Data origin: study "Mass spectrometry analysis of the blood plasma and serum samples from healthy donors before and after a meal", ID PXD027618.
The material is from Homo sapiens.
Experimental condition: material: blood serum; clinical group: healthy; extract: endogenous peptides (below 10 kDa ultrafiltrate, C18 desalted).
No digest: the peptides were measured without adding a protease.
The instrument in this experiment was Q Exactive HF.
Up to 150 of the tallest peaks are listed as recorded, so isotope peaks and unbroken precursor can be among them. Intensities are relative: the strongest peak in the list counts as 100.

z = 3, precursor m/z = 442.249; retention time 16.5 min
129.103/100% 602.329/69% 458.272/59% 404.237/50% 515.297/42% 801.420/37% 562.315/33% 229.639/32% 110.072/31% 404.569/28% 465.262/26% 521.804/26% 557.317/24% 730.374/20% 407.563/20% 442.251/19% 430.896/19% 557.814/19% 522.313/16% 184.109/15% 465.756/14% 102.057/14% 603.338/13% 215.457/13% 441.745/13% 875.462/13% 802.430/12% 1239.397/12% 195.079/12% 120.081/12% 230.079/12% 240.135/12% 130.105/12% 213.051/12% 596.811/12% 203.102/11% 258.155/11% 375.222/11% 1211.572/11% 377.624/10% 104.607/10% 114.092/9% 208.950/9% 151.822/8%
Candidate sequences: {"NPALKAQSGPVRS": 0.99}
PTMs: none; Monoisotopic mass: 1323.7259 Da; Share of listed intensity explained: 54%; Backbone bonds with an ion: 9 of 12; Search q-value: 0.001; Protein: Adenylyl cyclase-associated protein 1 (CAP1, Q01518); Measured neutral mass: 1323.725 Da; Order not shown by the fragments: P10-S13
Peak assignments: a2 = 184.109 | b2-NH3 = 195.079 | y4++ = 229.639 | y5++ = 258.155 | y12+++ = 404.237 | y12+++ 13C = 404.569 | p+++ = 442.251 | y4 = 458.272 | y9++ = 465.262 | y5 = 515.297 | y10++ = 521.804 | y11++ = 557.317 | y11++ 13C = 557.814 | y6 = 602.329 | y6 13C = 603.338 | y7 = 730.374 | y8 = 801.420 | y8 13C = 802.430